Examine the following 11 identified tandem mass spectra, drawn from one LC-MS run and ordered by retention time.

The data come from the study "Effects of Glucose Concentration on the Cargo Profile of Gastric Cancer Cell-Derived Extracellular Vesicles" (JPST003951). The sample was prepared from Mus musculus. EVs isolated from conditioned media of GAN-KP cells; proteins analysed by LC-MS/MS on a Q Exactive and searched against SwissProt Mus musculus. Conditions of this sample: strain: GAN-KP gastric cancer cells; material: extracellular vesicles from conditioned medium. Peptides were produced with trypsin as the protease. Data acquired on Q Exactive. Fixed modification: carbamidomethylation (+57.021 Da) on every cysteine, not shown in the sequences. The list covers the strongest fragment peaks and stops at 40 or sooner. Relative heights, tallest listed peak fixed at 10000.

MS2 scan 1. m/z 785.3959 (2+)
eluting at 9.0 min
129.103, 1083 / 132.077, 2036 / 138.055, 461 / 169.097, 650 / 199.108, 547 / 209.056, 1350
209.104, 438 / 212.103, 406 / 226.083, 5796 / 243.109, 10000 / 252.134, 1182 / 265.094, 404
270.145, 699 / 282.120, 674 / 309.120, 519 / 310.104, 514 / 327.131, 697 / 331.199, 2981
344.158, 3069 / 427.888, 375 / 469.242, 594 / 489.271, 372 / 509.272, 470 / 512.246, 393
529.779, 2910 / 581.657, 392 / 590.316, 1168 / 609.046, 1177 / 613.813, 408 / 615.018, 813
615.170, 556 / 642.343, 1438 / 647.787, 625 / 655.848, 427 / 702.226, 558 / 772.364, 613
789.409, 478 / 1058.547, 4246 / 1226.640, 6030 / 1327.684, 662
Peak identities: 129.103 (y1-18), 169.097 (PA internal), 199.108 (TP internal), 226.083 (b2-17), 243.109 (b2), 252.134 (TPA-18 internal), 270.145 (TPA internal), 327.131 (b3-17), 331.199 (y3), 344.158 (b3), 469.242 (PTAAQ internal), 489.271 (y5), 509.272 (PAPTAA internal), 512.246 (b5), 529.779 (y11^2), 590.316 (y6), 789.409 (y8), 1058.547 (y11), 1226.640 (y13), 1327.684 (y14)
Peptide candidates:
1) NQTPAPTAAQTSAPSK: strong, 90%

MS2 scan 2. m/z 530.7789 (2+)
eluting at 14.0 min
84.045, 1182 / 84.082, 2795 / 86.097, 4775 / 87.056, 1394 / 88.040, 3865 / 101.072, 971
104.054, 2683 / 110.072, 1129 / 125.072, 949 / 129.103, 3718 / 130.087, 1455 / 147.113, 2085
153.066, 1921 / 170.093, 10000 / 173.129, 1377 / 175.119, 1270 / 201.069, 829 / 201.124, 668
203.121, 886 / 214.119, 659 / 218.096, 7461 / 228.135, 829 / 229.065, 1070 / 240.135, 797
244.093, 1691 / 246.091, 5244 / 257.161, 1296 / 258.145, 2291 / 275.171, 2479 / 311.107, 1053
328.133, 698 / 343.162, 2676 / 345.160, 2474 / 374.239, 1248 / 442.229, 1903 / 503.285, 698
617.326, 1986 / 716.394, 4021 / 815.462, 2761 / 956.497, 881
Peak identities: 84.045 (Imm-E-18), 84.082 (Imm-K-17), 87.056 (a1), 101.072 (Imm-Q), 104.054 (Imm-M), 129.103 (y1-18), 130.087 (y1-17), 147.113 (y1), 214.119 (VN internal), 218.096 (a2), 228.135 (VQ internal), 229.065 (b2-17), 244.093 (NE internal), 246.091 (b2), 257.161 (y2-18), 258.145 (y2-17), 275.171 (y2), 328.133 (b3-17), 343.162 (VNE internal), 345.160 (b3), 374.239 (y3), 442.229 (VVNE internal), 503.285 (y4), 617.326 (y5), 716.394 (y6), 815.462 (y7)
Peptide candidates:
1) NMVVNEVQK: very strong, 99%

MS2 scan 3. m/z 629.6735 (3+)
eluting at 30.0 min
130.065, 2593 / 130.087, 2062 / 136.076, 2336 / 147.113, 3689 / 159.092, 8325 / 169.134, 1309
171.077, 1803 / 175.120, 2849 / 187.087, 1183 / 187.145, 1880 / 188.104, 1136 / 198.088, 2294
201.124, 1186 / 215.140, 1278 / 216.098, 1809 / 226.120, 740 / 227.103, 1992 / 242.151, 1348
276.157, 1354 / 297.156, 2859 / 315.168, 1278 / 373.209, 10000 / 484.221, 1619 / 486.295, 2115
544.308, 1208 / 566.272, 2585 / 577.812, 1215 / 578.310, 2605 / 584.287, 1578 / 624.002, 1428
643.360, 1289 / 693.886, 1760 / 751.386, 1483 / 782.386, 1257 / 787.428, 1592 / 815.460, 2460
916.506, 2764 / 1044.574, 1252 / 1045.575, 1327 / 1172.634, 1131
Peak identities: 130.065 (y2-17^2), 130.087 (y1-17), 147.113 (y1), 159.092 (Imm-W), 187.145 (TL-28 internal), 188.104 (a2), 198.088 (b2-18), 215.140 (TL internal), 216.098 (b2), 227.103 (PE internal), 242.151 (LQ internal), 276.157 (y2), 297.156 (b3-18), 315.168 (b3), 373.209 (y3), 484.221 (b4-17), 486.295 (y4), 577.812 (y10-18^2), 578.310 (y10-17^2), 584.287 (b5-18), 624.002 (precursor-17^3), 643.360 (y11^2), 693.886 (y12^2), 815.460 (y7), 916.506 (y8), 1044.574 (y9), 1045.575 (y9 13C), 1172.634 (y10)
Peptide candidates:
1) QSVWTLQQTSNKLPEK: very strong, 99%

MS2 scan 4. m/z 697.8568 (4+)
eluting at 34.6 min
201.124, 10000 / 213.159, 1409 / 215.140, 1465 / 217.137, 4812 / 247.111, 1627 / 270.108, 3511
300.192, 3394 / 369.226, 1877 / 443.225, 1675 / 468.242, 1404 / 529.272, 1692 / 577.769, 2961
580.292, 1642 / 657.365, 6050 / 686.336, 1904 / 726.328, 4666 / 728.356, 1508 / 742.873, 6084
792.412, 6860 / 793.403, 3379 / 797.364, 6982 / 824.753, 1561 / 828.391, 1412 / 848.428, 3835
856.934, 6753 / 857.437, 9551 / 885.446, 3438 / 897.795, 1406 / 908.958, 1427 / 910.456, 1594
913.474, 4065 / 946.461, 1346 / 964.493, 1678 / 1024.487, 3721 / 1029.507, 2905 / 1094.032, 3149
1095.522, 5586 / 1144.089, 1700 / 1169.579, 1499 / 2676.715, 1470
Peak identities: 247.111 (b2), 657.365 (y6), 686.336 (y12^2), 742.873 (y13^2), 792.412 (y14^2), 848.428 (y15-17^2), 856.934 (y15^2), 857.437 (y15^2 13C), 908.958 (b16^2), 913.474 (y16^2), 964.493 (b17-18^2), 1029.507 (y18^2), 1094.032 (y19^2)
Peptide candidates:
1) VM[Oxidation]AGKVEMTLEVLNEREADERPAGK: strong, 90%

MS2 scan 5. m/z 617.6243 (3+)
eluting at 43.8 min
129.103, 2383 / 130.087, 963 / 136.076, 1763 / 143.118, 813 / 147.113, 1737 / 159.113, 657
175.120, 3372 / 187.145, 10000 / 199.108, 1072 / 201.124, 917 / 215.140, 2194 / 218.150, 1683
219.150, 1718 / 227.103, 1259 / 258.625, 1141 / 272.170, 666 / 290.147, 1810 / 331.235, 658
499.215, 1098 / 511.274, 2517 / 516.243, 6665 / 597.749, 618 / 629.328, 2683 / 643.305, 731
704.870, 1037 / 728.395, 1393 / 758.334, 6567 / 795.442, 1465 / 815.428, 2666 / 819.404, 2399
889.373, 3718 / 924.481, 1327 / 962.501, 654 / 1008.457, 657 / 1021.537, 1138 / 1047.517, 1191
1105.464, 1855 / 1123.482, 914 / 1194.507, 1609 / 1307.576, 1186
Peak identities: 175.120 (y1), 199.108 (PE-28 internal), 227.103 (PE internal), 258.625 (y4^2), 290.147 (y2), 499.215 (y4-17), 516.243 (y4), 629.328 (y5), 643.305 (b5), 728.395 (y6), 758.334 (b6), 815.428 (y7), 889.373 (b7), 962.501 (y8), 1105.464 (b9-18), 1123.482 (b9)
Peptide candidates:
1) RLEEDDMFSVLPEDR: very strong, 99%

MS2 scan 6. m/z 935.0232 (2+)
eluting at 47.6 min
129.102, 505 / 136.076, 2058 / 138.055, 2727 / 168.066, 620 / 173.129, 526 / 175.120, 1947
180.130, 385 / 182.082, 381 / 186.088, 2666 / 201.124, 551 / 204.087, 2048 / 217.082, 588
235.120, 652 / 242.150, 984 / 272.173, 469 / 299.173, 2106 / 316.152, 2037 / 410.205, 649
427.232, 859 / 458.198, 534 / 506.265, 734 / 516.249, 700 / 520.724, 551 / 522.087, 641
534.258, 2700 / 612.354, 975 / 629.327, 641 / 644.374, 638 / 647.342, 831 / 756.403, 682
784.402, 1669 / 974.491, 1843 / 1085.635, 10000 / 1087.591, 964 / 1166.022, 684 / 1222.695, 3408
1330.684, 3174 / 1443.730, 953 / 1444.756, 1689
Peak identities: 175.120 (y1), 217.082 (b2), 235.120 (HP internal), 316.152 (b3), 506.265 (a5), 516.249 (b5-18), 534.258 (b5), 629.327 (b6-18), 647.342 (b6), 756.403 (a7), 784.402 (b7), 1085.635 (y11), 1222.695 (y12)
Peptide candidates:
1) TDVFAIHPTSGVVVLTGR: strong, 90%

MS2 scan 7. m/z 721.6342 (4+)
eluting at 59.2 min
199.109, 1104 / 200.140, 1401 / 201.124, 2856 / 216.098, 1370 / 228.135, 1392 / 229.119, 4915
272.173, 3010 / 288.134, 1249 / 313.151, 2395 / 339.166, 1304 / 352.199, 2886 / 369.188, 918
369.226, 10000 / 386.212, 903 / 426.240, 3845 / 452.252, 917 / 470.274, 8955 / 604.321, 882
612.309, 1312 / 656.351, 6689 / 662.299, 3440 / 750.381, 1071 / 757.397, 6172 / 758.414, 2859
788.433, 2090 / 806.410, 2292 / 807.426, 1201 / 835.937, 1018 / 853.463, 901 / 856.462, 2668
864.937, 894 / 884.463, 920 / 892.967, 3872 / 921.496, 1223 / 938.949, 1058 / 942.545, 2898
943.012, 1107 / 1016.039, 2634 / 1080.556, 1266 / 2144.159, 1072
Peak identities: 199.109 (PT internal), 200.140 (NL-28 internal), 201.124 (a2), 216.098 (TN internal), 228.135 (NL internal), 229.119 (b2), 272.173 (y2), 288.134 (TW internal), 313.151 (PTN internal), 352.199 (y3-17), 369.226 (y3), 470.274 (y4), 612.309 (b6), 656.351 (y5), 757.397 (y6), 835.937 (y14^2), 856.462 (y7), 884.463 (y15-17^2), 892.967 (y15^2), 1016.039 (y17^2)
Peptide candidates:
1) LDAPTNLQFVNETDRTVLVTWTPPR: strong, 90%

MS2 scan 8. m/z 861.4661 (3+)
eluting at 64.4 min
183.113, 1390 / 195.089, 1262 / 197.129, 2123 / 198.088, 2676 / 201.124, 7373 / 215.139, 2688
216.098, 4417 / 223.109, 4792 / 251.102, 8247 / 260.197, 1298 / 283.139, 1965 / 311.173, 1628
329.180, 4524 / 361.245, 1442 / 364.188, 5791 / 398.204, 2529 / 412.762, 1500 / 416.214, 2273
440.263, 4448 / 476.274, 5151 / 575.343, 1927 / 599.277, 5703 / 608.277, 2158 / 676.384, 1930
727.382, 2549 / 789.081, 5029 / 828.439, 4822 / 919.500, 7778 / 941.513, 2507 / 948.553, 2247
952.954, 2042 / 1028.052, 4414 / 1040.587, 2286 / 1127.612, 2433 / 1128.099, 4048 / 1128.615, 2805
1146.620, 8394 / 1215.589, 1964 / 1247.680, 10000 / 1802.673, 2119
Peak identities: 183.113 (b2-18), 201.124 (b2), 260.197 (y2), 311.173 (b3-18), 329.180 (b3), 361.245 (y3), 398.204 (b4-18), 416.214 (b4), 476.274 (y4), 575.343 (y5), 676.384 (y6), 1127.612 (y21^2)
Peptide candidates:
1) SLQSLDSQIGHLQDLSALTVDTLK: strong, 90%

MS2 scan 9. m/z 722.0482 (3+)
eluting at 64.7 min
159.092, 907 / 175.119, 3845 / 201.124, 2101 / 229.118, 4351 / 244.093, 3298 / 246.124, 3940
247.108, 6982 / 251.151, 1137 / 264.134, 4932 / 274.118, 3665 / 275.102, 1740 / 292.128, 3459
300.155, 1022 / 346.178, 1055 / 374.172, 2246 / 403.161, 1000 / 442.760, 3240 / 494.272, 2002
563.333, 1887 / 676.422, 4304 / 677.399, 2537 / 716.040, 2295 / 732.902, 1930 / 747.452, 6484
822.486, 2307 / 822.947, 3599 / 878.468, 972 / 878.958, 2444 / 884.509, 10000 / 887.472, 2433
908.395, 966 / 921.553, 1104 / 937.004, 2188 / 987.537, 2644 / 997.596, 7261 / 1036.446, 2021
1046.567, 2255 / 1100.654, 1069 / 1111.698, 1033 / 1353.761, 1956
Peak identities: 175.119 (y1), 201.124 (VE-28 internal), 229.118 (VE internal), 244.093 (QD internal), 251.151 (LH internal), 264.134 (a2), 274.118 (b2-18), 275.102 (b2-17), 292.128 (b2), 374.172 (b3-17), 442.760 (y7^2), 563.333 (y4), 676.422 (y5), 677.399 (y11^2), 716.040 (precursor-18^3), 732.902 (y12-17^2), 747.452 (y6), 822.947 (y13^2), 878.468 (y14-18^2), 878.958 (y14-17^2), 884.509 (y7), 887.472 (y14^2), 908.395 (b7-18), 937.004 (y15^2), 997.596 (y8), 1036.446 (b8-18), 1353.761 (y11)
Peptide candidates:
1) QYVEYQDQILHALQFIR: very strong, 99%

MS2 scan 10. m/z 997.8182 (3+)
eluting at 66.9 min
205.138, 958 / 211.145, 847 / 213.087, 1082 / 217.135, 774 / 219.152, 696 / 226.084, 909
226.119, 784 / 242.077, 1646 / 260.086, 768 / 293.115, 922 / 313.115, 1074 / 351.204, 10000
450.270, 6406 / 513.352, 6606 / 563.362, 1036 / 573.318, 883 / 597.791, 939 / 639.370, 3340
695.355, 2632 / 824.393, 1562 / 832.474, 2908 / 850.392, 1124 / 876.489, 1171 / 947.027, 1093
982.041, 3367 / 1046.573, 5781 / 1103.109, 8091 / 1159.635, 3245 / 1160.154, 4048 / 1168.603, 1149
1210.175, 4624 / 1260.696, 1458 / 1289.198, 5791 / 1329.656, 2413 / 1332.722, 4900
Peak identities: 351.204 (y3), 450.270 (y4), 563.362 (y5), 695.355 (b6), 824.393 (b7), 876.489 (y8), 1168.603 (y10), 1329.656 (b12)
Peptide candidates:
1) KFNSFAEGTFTVFAEM[Oxidation]YENQALVFGK: strong, 90%

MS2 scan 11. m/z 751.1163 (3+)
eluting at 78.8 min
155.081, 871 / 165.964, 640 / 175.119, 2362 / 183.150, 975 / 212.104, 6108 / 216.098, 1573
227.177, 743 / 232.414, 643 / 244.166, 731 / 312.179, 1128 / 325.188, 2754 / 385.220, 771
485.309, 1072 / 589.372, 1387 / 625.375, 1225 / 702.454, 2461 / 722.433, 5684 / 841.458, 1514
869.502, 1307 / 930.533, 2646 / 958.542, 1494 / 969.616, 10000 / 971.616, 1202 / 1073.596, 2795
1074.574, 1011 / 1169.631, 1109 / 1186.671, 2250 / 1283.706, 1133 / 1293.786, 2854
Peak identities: 155.081 (PG internal), 175.119 (y1), 212.104 (PN internal), 227.177 (IL internal), 325.188 (PNL internal), 385.220 (b3), 485.309 (y9^2), 589.372 (y5), 702.454 (y6), 841.458 (b7-18), 958.542 (b8), 969.616 (y9), 1169.631 (b10), 1293.786 (y12)
Peptide candidates:
1) LRDPYITVPNLPGILTSLIR: strong, 90%